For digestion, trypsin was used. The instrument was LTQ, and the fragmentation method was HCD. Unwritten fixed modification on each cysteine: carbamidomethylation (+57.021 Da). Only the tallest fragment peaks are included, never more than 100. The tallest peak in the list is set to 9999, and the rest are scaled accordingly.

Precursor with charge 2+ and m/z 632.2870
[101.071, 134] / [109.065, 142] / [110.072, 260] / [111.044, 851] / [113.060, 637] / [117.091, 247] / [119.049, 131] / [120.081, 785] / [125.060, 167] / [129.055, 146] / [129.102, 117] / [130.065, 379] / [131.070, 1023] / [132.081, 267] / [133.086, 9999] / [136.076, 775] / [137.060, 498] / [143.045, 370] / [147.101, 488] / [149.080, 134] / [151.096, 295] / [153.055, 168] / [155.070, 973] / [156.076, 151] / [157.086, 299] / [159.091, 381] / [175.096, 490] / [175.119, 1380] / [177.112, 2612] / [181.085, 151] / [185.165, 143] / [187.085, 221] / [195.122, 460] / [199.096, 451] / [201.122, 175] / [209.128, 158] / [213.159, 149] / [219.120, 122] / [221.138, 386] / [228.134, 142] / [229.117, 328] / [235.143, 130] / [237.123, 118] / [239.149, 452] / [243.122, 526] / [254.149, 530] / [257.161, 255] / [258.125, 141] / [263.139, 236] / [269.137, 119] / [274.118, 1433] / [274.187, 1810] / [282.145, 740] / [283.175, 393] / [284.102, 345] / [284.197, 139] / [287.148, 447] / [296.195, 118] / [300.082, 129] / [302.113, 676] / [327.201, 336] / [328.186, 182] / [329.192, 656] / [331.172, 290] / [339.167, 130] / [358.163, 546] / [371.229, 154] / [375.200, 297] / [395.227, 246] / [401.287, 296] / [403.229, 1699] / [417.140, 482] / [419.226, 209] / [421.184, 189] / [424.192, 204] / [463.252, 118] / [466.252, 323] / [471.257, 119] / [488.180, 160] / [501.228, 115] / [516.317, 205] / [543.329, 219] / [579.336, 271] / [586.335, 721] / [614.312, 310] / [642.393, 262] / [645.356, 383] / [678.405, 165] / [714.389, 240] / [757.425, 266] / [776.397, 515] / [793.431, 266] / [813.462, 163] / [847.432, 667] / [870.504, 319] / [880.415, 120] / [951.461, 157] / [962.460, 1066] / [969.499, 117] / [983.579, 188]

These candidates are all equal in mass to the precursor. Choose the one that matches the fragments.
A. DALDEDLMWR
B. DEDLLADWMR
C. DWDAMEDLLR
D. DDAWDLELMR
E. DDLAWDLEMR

DWDAMEDLLR, choice C.

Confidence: firm
Peak identities: 159.091 = imm W, 175.119 = y1+, 274.118 = a2+, 284.102 = b2-H2O+, 302.113 = b2+, 401.287 = y3+, 417.140 = b3+, 488.180 = b4+, 516.317 = y4+, 645.356 = y5+, 776.397 = y6+, 847.432 = y7+, 962.460 = y8+